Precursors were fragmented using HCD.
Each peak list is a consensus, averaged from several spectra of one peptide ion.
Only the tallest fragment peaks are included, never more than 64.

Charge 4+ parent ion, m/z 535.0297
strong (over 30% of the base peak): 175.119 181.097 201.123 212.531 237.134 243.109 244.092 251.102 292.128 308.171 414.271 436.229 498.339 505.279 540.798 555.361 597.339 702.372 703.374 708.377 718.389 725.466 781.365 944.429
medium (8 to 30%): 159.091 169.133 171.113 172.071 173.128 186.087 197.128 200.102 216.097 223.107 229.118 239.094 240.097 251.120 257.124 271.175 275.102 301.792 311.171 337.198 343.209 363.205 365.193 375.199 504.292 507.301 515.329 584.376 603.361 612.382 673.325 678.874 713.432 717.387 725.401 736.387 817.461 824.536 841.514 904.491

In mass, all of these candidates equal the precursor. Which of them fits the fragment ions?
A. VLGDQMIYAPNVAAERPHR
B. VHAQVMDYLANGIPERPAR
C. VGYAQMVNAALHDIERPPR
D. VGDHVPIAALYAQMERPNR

B, that is, VHAQVMDYLANGIPERPAR.

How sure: confident, 99%
Fragment matches:
175.119	y1
237.134	b2
243.109	internal-ANG
308.171	b3
343.209	y3
363.205	y6^2
436.229	b4
505.279	y9^2
540.798	y10^2
597.339	y11^2
678.874	y12^2
708.377	y6-17
725.401	y6
736.387	y13^2
781.365	b7
944.429	b8